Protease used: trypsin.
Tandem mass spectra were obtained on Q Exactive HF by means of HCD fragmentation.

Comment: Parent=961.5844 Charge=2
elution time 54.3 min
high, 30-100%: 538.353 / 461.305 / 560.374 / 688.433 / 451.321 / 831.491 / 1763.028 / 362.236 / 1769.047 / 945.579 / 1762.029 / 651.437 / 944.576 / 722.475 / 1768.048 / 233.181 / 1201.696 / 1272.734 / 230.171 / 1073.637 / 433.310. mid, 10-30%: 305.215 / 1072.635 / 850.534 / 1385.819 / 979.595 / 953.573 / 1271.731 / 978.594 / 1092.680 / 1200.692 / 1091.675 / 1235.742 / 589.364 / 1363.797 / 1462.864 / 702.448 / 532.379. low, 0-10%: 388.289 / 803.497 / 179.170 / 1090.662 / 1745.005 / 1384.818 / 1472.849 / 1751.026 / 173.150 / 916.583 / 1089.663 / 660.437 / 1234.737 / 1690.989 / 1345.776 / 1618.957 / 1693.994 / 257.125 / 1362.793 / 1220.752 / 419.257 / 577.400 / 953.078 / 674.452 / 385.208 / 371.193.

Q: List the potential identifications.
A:
1) (+304.21)-GVVQE(+14.02)LQQAISK(+304.21) (very likely)

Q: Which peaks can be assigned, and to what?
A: 538.353 [y2], 461.305 [b2], 560.374 [b3], 688.433 [b4], 451.321 [y1], 831.491 [b5], 362.236 [b1], 945.579 [b6 13C], 651.437 [y3], 944.576 [b6], 722.475 [y4], 1073.637 [b7 13C], 433.310 [a2], 305.215 [whole tag], 1072.635 [b7], 850.534 [y5], 979.595 [y6 13C], 1271.731 [b9], 978.594 [y6], 1092.680 [y7 13C], 1200.692 [b8], 1091.675 [y7], 532.379 [a3], 803.497 [a5], 1384.818 [b10], 916.583 [a6], 660.437 [a4], 1234.737 [y8], 1345.776 [y9-NH3], 257.125 [internal QQ], 1362.793 [y9], 953.078 [precursor-NH3^2], 385.208 [internal QE(+14.02)L], 371.193 [internal VQE(+14.02)]

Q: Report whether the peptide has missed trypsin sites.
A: Missed sites: 0.

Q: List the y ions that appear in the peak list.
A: y1, y2, y3, y4, y5, y6, y7, y8 and y9.